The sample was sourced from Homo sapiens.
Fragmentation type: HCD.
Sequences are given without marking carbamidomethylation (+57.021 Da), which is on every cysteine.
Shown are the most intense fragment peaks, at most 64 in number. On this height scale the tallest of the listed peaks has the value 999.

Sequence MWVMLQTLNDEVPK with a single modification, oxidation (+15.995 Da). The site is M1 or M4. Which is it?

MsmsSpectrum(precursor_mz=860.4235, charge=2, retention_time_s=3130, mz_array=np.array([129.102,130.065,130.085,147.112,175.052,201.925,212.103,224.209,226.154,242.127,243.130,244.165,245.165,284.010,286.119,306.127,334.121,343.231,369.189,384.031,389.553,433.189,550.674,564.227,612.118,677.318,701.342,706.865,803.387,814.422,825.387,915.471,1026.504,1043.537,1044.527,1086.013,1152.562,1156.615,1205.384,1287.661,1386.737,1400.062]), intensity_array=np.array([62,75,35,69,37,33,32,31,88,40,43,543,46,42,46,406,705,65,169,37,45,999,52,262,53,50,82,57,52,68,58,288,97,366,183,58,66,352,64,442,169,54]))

M1 fits b2 at 334.121, b3 at 433.189 and y11 at 1287.661; the alternative, M4, fails to. Localized to M1: M(+15.99)WVMLQTLNDEVPK.

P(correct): 0.99
Matched peaks: 433.189: b3, 334.121: b2, 244.165: y2, 1287.661: y11, 306.127: a2, 1043.537: y9, 1156.615: y10, 915.471: y8, 564.227: b4, 369.189: b3-CH4SO, 1386.737: y12, 1026.504: y9-NH3, 226.154: y2-H2O, 701.342: y6, 147.112: y1, 814.422: y7, 343.231: y3, 129.102: y1-H2O, 677.318: b5, 130.085: y1-NH3